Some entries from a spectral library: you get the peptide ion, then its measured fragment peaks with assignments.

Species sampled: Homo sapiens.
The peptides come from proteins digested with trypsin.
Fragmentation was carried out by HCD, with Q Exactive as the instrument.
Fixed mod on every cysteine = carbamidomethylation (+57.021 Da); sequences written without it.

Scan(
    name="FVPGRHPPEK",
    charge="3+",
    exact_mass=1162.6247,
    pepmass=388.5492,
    mz=[102.055, 103.054, 110.071, 115.087, 120.081, 129.102, 130.086, 147.113, 157.133, 175.119, 195.112, 199.108, 210.627, 215.138, 219.149, 224.624, 227.103, 235.634, 240.134, 245.113, 246.156, 247.144, 255.147, 258.144, 268.177, 269.160, 273.151, 276.155, 295.187, 306.503, 307.680, 311.182, 321.677, 324.153, 328.185, 342.164, 342.184, 372.201, 373.208, 385.254, 386.198, 395.203, 402.237, 403.219, 406.219, 410.724, 420.246, 431.214, 440.237, 447.250, 448.241, 450.246, 450.738, 452.250, 458.236, 459.250, 470.260, 482.308, 508.784, 545.295, 743.393, 771.386, 789.397, 820.440],
    h=[20, 21, 47, 26, 999, 217, 112, 128, 13, 53, 35, 22, 29, 13, 597, 30, 51, 46, 20, 32, 37, 62, 30, 31, 44, 22, 125, 25, 23, 84, 45, 212, 63, 48, 33, 102, 23, 65, 176, 22, 122, 141, 21, 13, 21, 24, 86, 44, 37, 26, 390, 68, 64, 67, 27, 644, 334, 105, 20, 46, 46, 83, 49, 45],
    assignment=["imm(E)", "", "imm(H)", "", "imm(F)", "y1-H2O", "y1-NH3", "y1", "", "", "internal PP", "internal PE-CO", "", "", "a2", "", "internal PE", "y4++", "", "", "", "b2", "", "y2-H2O", "", "", "", "y2", "", "y8+++", "", "internal PGR", "", "internal PPE", "", "", "", "", "y3", "", "", "", "", "", "", "y7++", "", "", "", "", "internal PGRH", "y8-H2O++", "y8-NH3++", "y4-H2O", "", "y8++", "y4", "", "y9++", "internal PGRHP", "", "", "", "y7"]
)
Est. probability: 0.99

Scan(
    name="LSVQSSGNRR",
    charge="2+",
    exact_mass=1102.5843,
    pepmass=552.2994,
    mz=[101.071, 110.071, 112.087, 117.102, 129.102, 138.010, 138.070, 138.077, 138.132, 147.113, 159.113, 173.128, 175.119, 183.112, 187.107, 201.123, 208.839, 209.093, 218.149, 226.118, 228.134, 282.181, 295.161, 315.166, 317.218, 338.678, 385.188, 394.193, 402.707, 443.728, 452.240, 485.258, 487.244, 488.260, 495.756, 502.283, 518.252, 520.245, 520.800, 531.285, 534.289, 534.782, 537.293, 543.293, 572.288, 589.318, 616.315, 630.294, 634.323, 648.304, 659.320, 676.345, 733.387, 744.373, 769.367, 770.350, 787.378, 804.404, 861.486, 886.449, 901.484, 929.476, 947.488, 973.479],
    h=[123, 58, 216, 60, 314, 61, 160, 130, 47, 81, 89, 176, 472, 62, 80, 341, 49, 83, 49, 59, 161, 290, 50, 92, 82, 81, 133, 95, 257, 57, 460, 96, 51, 189, 422, 48, 53, 50, 298, 51, 71, 70, 181, 999, 210, 94, 60, 64, 64, 55, 728, 243, 66, 69, 52, 112, 553, 181, 163, 199, 85, 224, 460, 336],
    assignment=["imm(Q)", "", "imm(R-NH3)", "", "", "", "", "", "", "", "internal SV-CO", "a2", "y1", "b2-H2O", "internal SV", "b2", "", "", "", "", "internal VQ", "b3-H2O", "y5++", "internal SVQ", "", "y6++", "", "y7-NH3++", "y7++", "y8-NH3++", "y8++", "y4-NH3", "y9-NH3++", "", "y9++", "y4", "", "", "", "", "", "", "", "prec-H2O++", "y5-NH3", "y5", "", "", "", "", "y6-NH3", "y6", "", "", "", "", "y7-NH3", "y7", "", "y8-NH3", "a9", "b9", "", "y9-NH3"]
)
Est. probability: 0.99

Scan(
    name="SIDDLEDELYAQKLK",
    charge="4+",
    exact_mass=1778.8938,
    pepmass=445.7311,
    mz=[101.071, 102.055, 129.102, 130.050, 130.086, 136.076, 147.113, 173.128, 181.061, 185.056, 197.128, 199.072, 200.103, 201.123, 203.066, 207.113, 215.139, 217.082, 227.066, 229.119, 231.061, 235.107, 239.150, 240.134, 241.191, 243.134, 245.077, 249.160, 260.196, 269.185, 277.154, 298.140, 312.155, 316.150, 328.198, 344.145, 356.109, 358.160, 359.028, 363.166, 375.729, 388.292, 413.166, 423.184, 431.177, 432.271, 441.197, 441.282, 469.192, 487.787, 491.260, 498.338, 499.323, 516.267, 516.350, 526.251, 544.261, 554.305, 587.387, 604.344, 609.821, 618.827, 750.449, 863.533],
    h=[54, 769, 256, 119, 100, 448, 174, 999, 99, 89, 75, 83, 77, 551, 51, 50, 112, 319, 101, 58, 105, 56, 73, 80, 71, 60, 523, 124, 89, 48, 59, 74, 49, 179, 69, 125, 87, 144, 151, 83, 152, 156, 200, 56, 525, 134, 50, 107, 65, 117, 51, 50, 63, 118, 143, 81, 61, 163, 579, 109, 116, 55, 625, 182],
    assignment=["imm(Q)", "imm(E)", "y1-H2O", "", "y1-NH3", "imm(Y)", "y1", "a2", "", "", "", "", "internal AQ", "b2", "internal DD-CO", "internal YA-CO", "internal LE-CO", "internal ED-CO", "internal ED-H2O", "internal ID", "internal DD", "internal YA", "", "", "", "internal LE", "internal ED", "internal LY-CO", "y2", "", "internal LY", "b3-H2O", "", "b3", "internal AQK", "internal IDD", "", "internal DLE", "", "internal YAQ", "y6++", "y3", "b4-H2O", "", "b4", "y7++", "", "internal AQKL", "", "y8-H2O++", "internal YAQK", "y4-H2O", "y4-NH3", "a5", "y4", "b5-H2O", "b5", "y9++", "y5", "", "y10-H2O++", "y10++", "y6", "y7"]
)
Est. probability: 0.99